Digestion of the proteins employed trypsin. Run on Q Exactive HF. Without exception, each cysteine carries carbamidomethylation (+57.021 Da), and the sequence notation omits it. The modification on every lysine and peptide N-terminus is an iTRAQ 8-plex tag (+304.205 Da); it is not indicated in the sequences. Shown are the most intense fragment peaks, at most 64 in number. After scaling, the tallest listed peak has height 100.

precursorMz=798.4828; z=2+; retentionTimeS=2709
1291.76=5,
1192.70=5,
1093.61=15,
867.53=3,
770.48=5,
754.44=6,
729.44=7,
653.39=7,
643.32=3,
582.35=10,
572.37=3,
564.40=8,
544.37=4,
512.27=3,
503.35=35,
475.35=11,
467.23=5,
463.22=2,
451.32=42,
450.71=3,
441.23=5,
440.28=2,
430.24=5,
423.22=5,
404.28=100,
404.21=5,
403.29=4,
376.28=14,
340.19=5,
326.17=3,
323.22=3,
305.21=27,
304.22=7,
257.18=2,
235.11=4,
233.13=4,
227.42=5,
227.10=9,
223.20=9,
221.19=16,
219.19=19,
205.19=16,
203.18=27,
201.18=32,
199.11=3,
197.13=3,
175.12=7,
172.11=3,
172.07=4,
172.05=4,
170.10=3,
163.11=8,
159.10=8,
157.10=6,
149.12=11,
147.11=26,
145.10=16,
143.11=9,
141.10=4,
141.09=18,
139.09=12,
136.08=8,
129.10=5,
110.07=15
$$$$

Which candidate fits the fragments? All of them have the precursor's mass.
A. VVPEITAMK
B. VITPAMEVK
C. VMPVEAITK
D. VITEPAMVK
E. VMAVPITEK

A, which is VVPEITAMK. For the b and y ions, the match counts are 10 for A, 3 for B, 3 for C, 3 for D and 3 for E.

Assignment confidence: 99%
Labelled peaks: b1 at 404.28; y1 at 451.32; b2 at 503.35; tag ion at 305.21; y7 at 1093.61; a1 at 376.28; a2 at 475.35; y2 at 582.35; b4 at 729.44; y3 at 653.39; y4 at 754.44; y8 at 1192.70; int. PEI at 340.19; int. PEIT at 441.23; int. VPE at 326.17; y5 at 867.53; int. PEITA at 512.27